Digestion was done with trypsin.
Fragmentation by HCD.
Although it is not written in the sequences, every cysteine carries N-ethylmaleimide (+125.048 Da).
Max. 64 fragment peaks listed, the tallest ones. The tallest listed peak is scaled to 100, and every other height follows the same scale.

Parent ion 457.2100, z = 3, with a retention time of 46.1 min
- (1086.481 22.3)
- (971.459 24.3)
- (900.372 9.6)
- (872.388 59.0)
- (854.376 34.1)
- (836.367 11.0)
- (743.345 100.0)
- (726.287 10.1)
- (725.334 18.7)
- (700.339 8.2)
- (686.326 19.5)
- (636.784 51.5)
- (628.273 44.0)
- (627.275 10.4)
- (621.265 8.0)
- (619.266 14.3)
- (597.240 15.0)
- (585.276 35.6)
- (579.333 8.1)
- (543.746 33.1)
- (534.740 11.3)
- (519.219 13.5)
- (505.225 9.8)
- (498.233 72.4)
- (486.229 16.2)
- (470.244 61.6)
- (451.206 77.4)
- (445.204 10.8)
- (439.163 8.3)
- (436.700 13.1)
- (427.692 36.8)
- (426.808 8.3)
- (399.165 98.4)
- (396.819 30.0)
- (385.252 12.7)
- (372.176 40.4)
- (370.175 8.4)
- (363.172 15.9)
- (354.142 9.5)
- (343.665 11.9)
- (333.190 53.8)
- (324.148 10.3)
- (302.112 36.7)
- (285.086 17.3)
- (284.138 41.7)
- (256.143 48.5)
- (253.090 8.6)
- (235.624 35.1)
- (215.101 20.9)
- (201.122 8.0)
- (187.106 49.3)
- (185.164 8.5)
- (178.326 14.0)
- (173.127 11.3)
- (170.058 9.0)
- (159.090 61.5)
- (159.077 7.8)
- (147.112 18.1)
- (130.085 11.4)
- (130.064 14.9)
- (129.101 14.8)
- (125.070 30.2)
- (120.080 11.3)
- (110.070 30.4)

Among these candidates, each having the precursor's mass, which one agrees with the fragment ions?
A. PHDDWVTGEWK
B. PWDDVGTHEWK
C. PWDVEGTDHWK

C fits best. Totals of matched b and y ions: 4 for A, 11 for B and 21 for C.

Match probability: 99%
Ion assignments:
- 110.07: immonium H
- 129.10: y(1)-H2O
- 130.09: y(1)-NH3
- 147.11: y(1)
- 159.08: int. GT
- 159.09: immonium W
- 187.11: int. DV-CO
- 215.10: int. DV
- 253.09: int. DH
- 256.14: a(2)
- 284.14: b(2)
- 302.11: int. WD
- 333.19: y(2)
- 343.67: y(5)²⁺
- 354.14: int. TDH
- 363.17: y(6)-H2O²⁺
- 372.18: y(6)²⁺
- 399.17: b(3)
- 427.69: y(7)-H2O²⁺
- 436.70: y(7)²⁺
- 451.21: prec-H2O³⁺
- 470.24: y(3)
- 486.23: y(8)²⁺
- 498.23: b(4)
- 519.22: b(9)²⁺
- 534.74: y(9)-H2O²⁺
- 543.75: y(9)²⁺
- 585.28: y(4)
- 627.28: b(5)
- 628.27: y(10)-NH3²⁺
- 636.78: y(10)²⁺
- 686.33: y(5)
- 725.33: y(6)-H2O
- 743.35: y(6)
- 854.38: y(7)-H2O
- 872.39: y(7)
- 900.37: b(8)
- 971.46: y(8)
- 1086.48: y(9)